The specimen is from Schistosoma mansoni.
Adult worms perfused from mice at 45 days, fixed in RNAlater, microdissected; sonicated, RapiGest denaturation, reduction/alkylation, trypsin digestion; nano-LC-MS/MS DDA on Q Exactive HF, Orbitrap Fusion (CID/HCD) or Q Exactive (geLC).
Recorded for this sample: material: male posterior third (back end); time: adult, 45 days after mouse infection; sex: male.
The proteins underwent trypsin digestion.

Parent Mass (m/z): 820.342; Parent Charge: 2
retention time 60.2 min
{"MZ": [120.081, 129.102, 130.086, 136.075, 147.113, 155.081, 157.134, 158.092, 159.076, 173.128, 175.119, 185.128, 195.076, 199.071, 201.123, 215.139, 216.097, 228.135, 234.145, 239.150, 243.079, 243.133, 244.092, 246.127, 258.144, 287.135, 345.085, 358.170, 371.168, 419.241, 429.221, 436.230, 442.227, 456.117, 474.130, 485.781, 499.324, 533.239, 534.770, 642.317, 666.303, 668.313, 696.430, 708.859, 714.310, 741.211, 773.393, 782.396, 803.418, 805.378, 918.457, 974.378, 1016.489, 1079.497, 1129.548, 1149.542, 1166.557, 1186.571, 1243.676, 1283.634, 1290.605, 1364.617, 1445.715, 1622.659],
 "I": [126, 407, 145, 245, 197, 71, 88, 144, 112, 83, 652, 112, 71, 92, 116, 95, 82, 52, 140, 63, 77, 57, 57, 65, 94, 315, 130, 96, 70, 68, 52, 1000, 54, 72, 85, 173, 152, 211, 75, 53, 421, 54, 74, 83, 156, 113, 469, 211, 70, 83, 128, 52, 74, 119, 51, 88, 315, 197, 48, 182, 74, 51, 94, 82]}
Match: C(+57.02)N(-17.03)SEAC(+57.02)IRPAC(+57.02)YR
ID confidence: 0.40
Neutral mass: 1638.669 Da
Annotated peaks: Y immonium (136.075); y1-NH3 (158.092); y1 (175.119); b3 (345.085); b4-H2O (456.117); b4 (474.130); y5 (666.303); y6-NH3 (805.378); y7-NH3 (918.457); b8 (974.378); y9 (1166.557); y11-H2O (1364.617)